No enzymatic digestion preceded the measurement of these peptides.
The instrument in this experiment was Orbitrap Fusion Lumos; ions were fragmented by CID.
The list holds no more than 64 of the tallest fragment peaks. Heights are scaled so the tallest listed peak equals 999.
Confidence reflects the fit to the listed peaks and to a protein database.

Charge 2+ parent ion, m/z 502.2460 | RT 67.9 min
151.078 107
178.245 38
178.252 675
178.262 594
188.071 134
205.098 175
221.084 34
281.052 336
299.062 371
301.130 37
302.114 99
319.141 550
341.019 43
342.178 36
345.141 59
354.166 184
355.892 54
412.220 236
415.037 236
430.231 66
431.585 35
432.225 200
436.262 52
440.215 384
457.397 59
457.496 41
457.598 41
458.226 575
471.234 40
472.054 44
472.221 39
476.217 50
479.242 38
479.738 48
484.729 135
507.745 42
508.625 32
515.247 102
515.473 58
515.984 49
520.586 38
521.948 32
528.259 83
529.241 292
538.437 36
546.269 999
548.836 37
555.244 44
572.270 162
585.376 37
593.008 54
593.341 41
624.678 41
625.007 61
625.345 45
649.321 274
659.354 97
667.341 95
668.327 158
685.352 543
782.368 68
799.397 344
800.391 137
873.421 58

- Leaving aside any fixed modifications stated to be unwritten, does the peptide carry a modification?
  Nope.

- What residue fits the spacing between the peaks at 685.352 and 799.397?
  The two peaks differ by 114.045; this matches asparagine (N), residue mass 114.043.

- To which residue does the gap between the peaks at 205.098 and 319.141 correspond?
  The observed gap, 114.043, agrees with the residue mass of asparagine (N), 114.043.

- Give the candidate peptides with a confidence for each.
  ETNIGGLNW
Confidence in the match: 0.99

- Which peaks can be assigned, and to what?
  205.098 [y1+], 319.141 [y2+], 432.225 [y3+], 546.269 [y5+], 659.354 [y6+], 345.141 [b3+], 458.226 [b4+], 515.247 [b5+], 572.270 [b6+], 685.352 [b7+], 799.397 [b8+], 301.130 [y2-H2O+], 302.114 [y2-NH3+], 471.234 [y4-H2O+], 472.221 [y4-NH3+], 529.241 [y5-NH3+], 440.215 [b4-H2O+], 555.244 [b6-NH3+], 667.341 [b7-H2O+], 668.327 [b7-NH3+], 782.368 [b8-NH3+], 430.231 [a4+], 342.178 [int. NIGG]

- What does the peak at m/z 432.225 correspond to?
  It is y3+ at m/z 432.225: the last 3 residues (LNW), charge 1+.

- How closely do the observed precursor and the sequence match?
  Error in ppm: +0.4 (calculated m/z 502.2458).

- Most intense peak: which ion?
  mz=546.269; ion=y5+; description=the last 5 residues (GGLNW), charge 1+